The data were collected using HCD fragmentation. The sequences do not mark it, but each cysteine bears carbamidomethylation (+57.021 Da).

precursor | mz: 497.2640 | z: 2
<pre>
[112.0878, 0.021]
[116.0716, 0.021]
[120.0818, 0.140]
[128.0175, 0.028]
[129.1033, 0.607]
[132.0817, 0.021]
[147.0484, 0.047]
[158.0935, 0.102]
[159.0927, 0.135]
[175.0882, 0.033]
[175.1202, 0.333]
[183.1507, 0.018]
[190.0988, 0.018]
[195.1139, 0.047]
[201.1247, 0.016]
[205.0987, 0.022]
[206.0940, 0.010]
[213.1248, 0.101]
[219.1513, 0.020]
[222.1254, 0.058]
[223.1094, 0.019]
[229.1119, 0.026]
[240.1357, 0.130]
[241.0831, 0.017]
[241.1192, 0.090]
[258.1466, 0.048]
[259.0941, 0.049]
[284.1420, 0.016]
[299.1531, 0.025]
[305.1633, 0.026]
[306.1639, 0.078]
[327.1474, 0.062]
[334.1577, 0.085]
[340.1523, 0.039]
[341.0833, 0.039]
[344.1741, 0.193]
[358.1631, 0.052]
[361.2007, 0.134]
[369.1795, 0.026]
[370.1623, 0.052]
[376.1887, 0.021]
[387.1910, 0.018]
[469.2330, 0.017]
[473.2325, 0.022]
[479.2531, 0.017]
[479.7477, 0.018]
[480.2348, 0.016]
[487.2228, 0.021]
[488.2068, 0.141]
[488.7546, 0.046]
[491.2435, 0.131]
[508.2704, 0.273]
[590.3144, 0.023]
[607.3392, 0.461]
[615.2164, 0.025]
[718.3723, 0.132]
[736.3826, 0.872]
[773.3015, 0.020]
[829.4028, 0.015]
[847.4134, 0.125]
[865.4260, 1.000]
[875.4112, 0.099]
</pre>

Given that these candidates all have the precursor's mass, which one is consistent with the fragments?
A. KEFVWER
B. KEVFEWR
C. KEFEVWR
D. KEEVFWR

Final answer: D, KEEVFWR. Tally of matched b and y ions: 4 for A, 5 for B, 5 for C and 8 for D.

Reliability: very high, 99%
Ions assigned:
imm R-17: 112.0878
imm F: 120.0818
y1-17: 158.0935
imm W: 159.0927
y1: 175.1202
b2-18: 240.1357
internal EE-18: 241.0831
b2-17: 241.1192
b2: 258.1466
internal EE: 259.0941
internal FW-28: 306.1639
internal FW: 334.1577
internal EEV-18: 340.1523
y2-17: 344.1741
internal EEV: 358.1631
y2: 361.2007
b3-18: 369.1795
b3-17: 370.1623
internal EVF: 376.1887
b3: 387.1910
b4-17: 469.2330
p-17^2: 488.7546
y3-17: 491.2435
y3: 508.2704
y4-17: 590.3144
y4: 607.3392
y5-18: 718.3723
y5: 736.3826
y6-18: 847.4134
y6: 865.4260